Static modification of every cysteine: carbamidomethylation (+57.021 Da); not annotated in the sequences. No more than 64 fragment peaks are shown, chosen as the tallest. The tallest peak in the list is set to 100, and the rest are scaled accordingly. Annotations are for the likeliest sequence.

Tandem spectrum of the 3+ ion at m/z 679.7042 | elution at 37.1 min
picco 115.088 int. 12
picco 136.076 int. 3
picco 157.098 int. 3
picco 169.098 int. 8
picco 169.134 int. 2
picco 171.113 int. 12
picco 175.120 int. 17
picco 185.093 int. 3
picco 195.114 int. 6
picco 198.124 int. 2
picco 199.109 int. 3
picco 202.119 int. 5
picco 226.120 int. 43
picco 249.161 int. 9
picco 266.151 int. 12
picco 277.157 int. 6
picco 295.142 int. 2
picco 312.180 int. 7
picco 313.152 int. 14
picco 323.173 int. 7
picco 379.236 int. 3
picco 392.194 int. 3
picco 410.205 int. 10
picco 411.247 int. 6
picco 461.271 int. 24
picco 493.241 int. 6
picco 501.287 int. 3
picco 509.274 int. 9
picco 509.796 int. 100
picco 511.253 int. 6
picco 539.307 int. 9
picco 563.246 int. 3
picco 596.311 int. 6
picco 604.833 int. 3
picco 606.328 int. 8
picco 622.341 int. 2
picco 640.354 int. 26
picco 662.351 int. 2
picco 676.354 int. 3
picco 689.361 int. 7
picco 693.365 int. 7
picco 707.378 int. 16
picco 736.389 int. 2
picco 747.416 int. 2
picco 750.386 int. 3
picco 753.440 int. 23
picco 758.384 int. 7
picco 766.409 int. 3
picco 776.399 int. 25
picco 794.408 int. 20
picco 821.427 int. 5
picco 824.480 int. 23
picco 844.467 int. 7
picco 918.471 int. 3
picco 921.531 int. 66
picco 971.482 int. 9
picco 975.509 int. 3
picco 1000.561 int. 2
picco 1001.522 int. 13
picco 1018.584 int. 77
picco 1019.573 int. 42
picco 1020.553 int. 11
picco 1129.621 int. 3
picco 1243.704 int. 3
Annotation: 509.796 (y9++), 1018.584 (y9), 921.531 (y8), 226.120 (internal PQ), 640.354 (y5), 776.399 (b8-H2O), 461.271 (y8++), 753.440 (y6), 824.480 (y7), 794.408 (b8), 175.120 (y1), 707.378 (b7), 313.152 (internal PQS), 1001.522 (b10-H2O), 266.151 (internal PPA), 171.113 (a2), 410.205 (internal PPQS), 509.274 (internal PQSPV), 539.307 (y4), 606.328 (internal PPQSPV), 169.098 (internal PA), 689.361 (b7-H2O), 323.173 (internal PPQ), 312.180 (y2), 596.311 (internal PQSPVS), 511.253 (b5), 411.247 (y3), 195.114 (internal PP), 493.241 (b5-H2O), 766.409 (a8), 501.287 (y9-NH3++), 379.236 (internal PPAI), 157.098 (internal SP-CO), 1243.704 (y11), 199.109 (b2), 185.093 (internal SP), 1129.621 (y10-NH3), 198.124 (internal PQ-CO), 295.142 (internal PQS-H2O), 1000.561 (y9-H2O)
Interpretation: TPPQSPVSPQPPAITQVHR 0.99
PTMs: none; Chemical formula: C90H145N27O27; Share of listed intensity explained: 81%; Backbone bonds with an ion: 13 of 18; Protein: Smoothelin-like protein 2 (SMTNL2, Q2TAL5); Location: 274-292; Organism: Homo sapiens; Neutral mass: 2036.091 Da; Residues the ladder does not order: T1-P2, P3-S5, P6-V7, P9-Q10

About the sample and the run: In terms of species, the sample is from Homo sapiens. The experiment used HCD for fragmentation.